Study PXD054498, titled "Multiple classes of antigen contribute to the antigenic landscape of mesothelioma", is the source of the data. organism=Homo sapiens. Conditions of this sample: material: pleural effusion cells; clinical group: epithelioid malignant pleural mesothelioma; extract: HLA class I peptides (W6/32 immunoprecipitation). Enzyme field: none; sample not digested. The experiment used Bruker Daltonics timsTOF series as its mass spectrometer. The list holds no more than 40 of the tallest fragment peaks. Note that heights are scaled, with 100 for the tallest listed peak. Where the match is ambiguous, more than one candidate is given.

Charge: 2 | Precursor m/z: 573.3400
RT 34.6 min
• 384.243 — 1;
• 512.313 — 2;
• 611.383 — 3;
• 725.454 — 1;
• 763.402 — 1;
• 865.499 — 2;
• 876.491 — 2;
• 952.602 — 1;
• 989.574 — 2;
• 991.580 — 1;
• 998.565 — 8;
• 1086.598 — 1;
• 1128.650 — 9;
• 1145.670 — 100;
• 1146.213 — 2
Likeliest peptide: RILEVRNVF
Confidence: 0.90
Modifications: none
Elemental formula: C52H88N16O13
Calculated monoisotopic mass: 1144.6717 Da
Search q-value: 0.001
Species: Homo sapiens
Matched peaks: 384.243: b6^2; 512.313: b4; 611.383: b5; 763.402: y6; 876.491: y7; 989.574: y8; 1145.670: precursor